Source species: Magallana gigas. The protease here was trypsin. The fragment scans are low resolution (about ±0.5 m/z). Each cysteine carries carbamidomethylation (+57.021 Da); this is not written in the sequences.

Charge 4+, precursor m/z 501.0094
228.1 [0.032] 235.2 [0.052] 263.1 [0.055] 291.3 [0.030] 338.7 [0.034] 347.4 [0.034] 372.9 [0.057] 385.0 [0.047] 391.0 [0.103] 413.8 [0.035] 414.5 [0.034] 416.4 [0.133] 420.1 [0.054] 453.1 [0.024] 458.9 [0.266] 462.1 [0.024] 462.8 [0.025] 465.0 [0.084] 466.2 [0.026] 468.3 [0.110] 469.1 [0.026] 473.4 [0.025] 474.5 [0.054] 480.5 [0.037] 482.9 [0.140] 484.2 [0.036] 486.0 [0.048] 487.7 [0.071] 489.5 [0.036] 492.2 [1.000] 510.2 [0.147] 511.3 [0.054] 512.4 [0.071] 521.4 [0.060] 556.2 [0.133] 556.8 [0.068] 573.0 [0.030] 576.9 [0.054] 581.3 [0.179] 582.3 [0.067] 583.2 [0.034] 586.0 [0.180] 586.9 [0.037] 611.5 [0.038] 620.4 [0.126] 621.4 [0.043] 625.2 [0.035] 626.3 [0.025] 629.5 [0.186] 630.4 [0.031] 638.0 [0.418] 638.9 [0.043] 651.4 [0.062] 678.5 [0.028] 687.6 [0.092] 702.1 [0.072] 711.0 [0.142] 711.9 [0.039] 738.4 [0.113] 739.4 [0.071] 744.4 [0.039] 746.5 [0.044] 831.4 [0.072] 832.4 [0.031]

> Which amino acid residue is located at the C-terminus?
K, that is, lysine.

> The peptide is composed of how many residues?
A total of 17 residues.

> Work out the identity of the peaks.
510.2: y4; 581.3: y5; 744.4: y6; 831.4: y7; 416.4: y7 2+; 465.0: b8 2+; 586.0: b10 2+; 391.0: b10 3+; 629.5: b11 2+; 711.0: b12 2+; 620.4: b11-H2O 2+; 468.3: b4-H2O or b12-H2O 3+; 492.2: y4-H2O or b13-H2O 3+; 511.3: y4 iso1; 582.3: y5 iso1; 832.4: y7 iso1

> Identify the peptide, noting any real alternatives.
EKVEAKNELESYAYSLK 0.99

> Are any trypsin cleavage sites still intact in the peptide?
2 found, after K2 and K6.

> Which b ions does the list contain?
b8, b10, b11 and b12.

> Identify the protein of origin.
Endoplasmic reticulum chaperone BIP (GRP78, Q75W49), residues 562 to 578 (other genes whose proteins hold it: 2).